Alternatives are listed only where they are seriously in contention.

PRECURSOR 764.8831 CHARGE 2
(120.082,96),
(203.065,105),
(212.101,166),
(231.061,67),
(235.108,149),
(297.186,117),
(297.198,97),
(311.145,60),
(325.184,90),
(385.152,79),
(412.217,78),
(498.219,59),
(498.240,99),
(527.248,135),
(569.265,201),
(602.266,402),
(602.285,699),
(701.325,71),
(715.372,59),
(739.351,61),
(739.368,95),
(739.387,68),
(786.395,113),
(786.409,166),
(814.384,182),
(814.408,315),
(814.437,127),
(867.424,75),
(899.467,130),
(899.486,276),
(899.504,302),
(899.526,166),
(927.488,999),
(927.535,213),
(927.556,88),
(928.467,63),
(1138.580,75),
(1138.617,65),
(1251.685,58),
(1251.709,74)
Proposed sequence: DASERAALIPGGLSDG [90%]
Modifications: none
Error: -0.8 ppm
Bond coverage: 6 of 15
Source protein: STARD3 N-terminal-like protein (STARD3NL, O95772)
Species: Homo sapiens
Measured neutral mass: 1527.752 Da
Order not fixed by the main ion series: D1-A6, P10-G12, S14-G16
Peaks accounted for: [(527.248, "PGGLSD internal"), (602.285, "y(7)"), (701.325, "b(7)"), (715.372, "y(8)"), (786.409, "a(8)"), (814.408, "b(8)"), (899.486, "y(10)"), (899.504, "a(9)"), (927.488, "b(9)"), (1138.580, "b(12)"), (1251.685, "b(13)")]

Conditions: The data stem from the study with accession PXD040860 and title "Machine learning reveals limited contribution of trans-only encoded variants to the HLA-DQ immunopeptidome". Sample origin: Homo sapiens. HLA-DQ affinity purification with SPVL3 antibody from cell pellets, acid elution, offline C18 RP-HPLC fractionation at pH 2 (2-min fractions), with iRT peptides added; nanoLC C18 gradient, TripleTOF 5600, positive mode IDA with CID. Recorded for this sample: run type: fraction series; strain: IHW09090; material: HLA-homozygous B lymphoblastoid cells; medium: RPMI with 15% fetal bovine serum and sodium pyruvate; extract: HLA-DQ-bound peptides (SPVL3 antibody affinity eluate); fraction: RP-HPLC fraction 20. Peptides analyzed as is, no protease digest. MS/MS acquired on TripleTOF 5600.